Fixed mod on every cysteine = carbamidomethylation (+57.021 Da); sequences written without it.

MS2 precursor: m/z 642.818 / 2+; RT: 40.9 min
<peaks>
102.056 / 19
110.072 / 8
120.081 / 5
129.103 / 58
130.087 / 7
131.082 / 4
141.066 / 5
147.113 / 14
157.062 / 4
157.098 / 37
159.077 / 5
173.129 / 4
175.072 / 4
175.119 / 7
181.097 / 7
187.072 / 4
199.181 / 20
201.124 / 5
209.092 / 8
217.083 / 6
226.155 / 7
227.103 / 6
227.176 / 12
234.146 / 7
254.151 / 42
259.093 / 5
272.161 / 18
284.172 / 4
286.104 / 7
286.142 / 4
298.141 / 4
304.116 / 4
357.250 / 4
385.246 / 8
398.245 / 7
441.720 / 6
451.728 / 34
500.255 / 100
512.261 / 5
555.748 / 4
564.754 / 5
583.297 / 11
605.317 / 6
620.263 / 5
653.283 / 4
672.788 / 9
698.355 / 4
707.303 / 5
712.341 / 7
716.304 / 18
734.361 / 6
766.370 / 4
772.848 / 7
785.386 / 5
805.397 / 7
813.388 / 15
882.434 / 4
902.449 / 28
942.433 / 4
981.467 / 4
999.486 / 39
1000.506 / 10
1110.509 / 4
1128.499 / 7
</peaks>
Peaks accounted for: 102.056 is imm(E), 129.103 is a2+, 130.087 is y1-NH3+, 147.113 is y1+, 157.098 is b2+, 173.129 is int(LS-CO), 201.124 is int(LS), 209.092 is int(EP-H2O), 227.103 is int(EP), 234.146 is y2+, 259.093 is int(EE), 286.142 is b3+, 298.141 is int(PAE), 451.728 is y8++, 500.255 is y9++, 605.317 is y5+, 653.283 is int(PPAEEE), 734.361 is y6+, 805.397 is y7+, 902.449 is y8+
Peptide: GVEPPAEEELSK, probability 0.99
PTMs: none; Molecular formula: C55H89N13O22; Calculated mass: 1283.6245 Da; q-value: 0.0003; Source protein: Gamma-parvin (PARVG, Q9HBI0); Species: Homo sapiens
Probable co-eluting peptide: GTILISSEEGETEANNHK, 3+, precursor 643.65. Ions: 159.077 is b2+, 272.161 is b3+, 284.172 is y2+, 385.246 is b4+, 512.261 is y4+, 583.297 is y5+, 712.341 is y6+, 813.388 is y7+, 942.433 is y8+, 1128.499 is y10+

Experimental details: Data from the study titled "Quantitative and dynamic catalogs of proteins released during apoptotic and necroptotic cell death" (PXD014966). The sample originates from Homo sapiens. Sample details: time: 7 h; method: label-free. For digestion, trypsin was used. Fragmentation: HCD.